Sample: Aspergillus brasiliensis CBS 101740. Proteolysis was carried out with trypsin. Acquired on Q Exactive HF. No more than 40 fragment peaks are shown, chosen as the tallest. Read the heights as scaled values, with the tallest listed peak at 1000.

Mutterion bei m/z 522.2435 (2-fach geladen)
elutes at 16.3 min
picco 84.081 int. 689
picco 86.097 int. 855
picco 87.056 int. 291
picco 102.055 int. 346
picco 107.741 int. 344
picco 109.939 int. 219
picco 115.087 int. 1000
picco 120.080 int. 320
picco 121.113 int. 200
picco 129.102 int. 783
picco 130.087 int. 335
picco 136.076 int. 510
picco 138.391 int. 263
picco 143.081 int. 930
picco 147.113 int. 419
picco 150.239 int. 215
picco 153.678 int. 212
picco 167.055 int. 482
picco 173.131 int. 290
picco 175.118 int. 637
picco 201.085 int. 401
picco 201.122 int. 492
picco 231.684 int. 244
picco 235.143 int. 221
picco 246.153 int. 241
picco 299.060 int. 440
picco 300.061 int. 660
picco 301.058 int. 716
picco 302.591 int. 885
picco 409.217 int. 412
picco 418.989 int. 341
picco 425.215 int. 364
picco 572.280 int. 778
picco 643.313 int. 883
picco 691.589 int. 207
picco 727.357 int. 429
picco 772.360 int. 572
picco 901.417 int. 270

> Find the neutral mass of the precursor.
That works out to 1042.472 Da: (m/z − 1.00728) × 2.

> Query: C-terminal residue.
Arginine, R.

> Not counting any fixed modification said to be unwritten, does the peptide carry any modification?
The answer is no.

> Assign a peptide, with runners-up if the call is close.
AAEEAYYAR
Confidence: 0.99

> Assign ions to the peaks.
* 175.118 = y1
* 246.153 = y2
* 409.217 = y3
* 572.280 = y4
* 643.313 = y5
* 772.360 = y6
* 901.417 = y7
* 143.081 = b2
* 115.087 = a2
* 102.055 = immonium E
* 136.076 = immonium Y

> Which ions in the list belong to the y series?
y1, y2, y3, y4, y5, y6 and y7.